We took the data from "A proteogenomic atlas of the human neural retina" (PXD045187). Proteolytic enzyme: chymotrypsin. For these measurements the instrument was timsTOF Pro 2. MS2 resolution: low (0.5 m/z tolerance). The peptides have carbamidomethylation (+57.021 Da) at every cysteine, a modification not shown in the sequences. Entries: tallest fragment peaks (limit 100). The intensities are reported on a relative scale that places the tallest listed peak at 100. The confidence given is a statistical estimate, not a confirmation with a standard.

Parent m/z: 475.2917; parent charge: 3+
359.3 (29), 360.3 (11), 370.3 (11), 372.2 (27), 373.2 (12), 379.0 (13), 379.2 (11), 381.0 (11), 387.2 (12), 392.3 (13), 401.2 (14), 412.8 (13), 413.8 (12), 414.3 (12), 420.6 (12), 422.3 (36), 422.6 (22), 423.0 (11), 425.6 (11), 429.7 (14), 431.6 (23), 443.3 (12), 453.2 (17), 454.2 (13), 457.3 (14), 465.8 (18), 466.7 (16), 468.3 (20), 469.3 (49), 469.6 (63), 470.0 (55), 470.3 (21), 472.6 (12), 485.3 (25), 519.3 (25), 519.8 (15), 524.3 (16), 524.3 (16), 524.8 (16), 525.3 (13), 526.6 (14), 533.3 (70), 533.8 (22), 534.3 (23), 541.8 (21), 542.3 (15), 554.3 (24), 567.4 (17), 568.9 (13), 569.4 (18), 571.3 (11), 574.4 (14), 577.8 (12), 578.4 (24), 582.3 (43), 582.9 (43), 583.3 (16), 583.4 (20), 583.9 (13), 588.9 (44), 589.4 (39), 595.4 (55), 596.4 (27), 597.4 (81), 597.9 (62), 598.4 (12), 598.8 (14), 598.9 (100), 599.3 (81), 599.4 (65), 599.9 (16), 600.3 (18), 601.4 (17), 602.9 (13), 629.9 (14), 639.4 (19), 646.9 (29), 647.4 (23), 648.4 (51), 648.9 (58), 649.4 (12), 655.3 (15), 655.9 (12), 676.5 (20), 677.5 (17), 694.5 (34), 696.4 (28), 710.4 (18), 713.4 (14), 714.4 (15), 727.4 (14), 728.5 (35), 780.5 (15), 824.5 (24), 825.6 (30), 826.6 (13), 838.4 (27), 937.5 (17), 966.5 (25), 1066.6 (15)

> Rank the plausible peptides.
- KVGEANPKLQKVL 0.99

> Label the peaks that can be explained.
598.9 = y11²⁺; 597.4 = b11²⁺; 599.3 = b6; 533.3 = b10²⁺; 648.4 = y12²⁺; 728.5 = y6; 825.6 = y7; 646.9 = b12²⁺; 359.3 = y3; 696.4 = b7; 485.3 = b5; 824.5 = b8; 468.3 = b5-NH3; 937.5 = b9; 826.6 = y7 M+1; 412.8 = b8²⁺; 414.3 = b4

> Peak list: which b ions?
b4, b5, b6, b7, b8, b9, b10, b11 and b12.